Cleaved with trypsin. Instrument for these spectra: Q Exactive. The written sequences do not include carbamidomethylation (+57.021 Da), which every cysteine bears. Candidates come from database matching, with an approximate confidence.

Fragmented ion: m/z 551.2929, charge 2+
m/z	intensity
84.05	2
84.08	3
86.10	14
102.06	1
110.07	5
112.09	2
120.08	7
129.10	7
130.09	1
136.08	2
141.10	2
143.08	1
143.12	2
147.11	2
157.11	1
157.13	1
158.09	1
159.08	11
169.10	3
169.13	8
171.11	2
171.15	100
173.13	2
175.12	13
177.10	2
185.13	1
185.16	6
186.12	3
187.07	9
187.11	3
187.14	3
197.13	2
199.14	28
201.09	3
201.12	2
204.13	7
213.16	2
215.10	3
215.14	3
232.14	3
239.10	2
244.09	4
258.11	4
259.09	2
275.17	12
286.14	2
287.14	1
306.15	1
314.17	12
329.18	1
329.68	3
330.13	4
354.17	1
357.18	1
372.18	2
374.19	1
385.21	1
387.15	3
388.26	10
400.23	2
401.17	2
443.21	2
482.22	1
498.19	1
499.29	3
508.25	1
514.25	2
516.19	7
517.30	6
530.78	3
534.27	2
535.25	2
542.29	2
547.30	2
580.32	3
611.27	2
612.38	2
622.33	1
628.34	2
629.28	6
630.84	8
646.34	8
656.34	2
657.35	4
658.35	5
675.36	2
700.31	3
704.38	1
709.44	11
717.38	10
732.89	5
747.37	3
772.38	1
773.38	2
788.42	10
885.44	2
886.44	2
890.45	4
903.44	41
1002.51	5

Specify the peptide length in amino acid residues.
Residues: 11.

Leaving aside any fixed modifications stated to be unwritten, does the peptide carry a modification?
The answer is no.

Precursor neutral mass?
Result 1100.571 Da; calc: (m/z − 1.00728) × 2.

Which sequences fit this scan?
VVDAAEELAGK (confidence 99%)

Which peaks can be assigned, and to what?
84.05: imm(E-H2O)
84.08: imm(K-NH3)
86.10: imm(L/I)
102.06: imm(E)
129.10: y(1)-H2O
130.09: y(1)-NH3
143.08: internal-AA
147.11: y(1)
157.13: internal-LA-CO
159.08: internal-DA-CO
171.15: a(2)
185.13: internal-LA
186.12: y(2)-H2O
187.07: internal-DA
187.11: y(2)-NH3
199.14: b(2)
201.09: internal-AE
204.13: y(2)
215.10: internal-VD
258.11: internal-DAA
259.09: internal-EE
275.17: y(3)
286.14: internal-VDA
314.17: b(3)
330.13: internal-AEE
354.17: internal-EEL-H2O
357.18: internal-VDAA
372.18: internal-EEL
385.21: b(4)
387.15: internal-DAAE
388.26: y(4)
401.17: internal-AAEE
443.21: y(9)-H2O++
499.29: y(5)-H2O
517.30: y(5)
542.29: parent-H2O++
628.34: y(6)-H2O
646.34: y(6)
717.38: y(7)
788.42: y(8)
885.44: y(9)-H2O
903.44: y(9)
1002.51: y(10)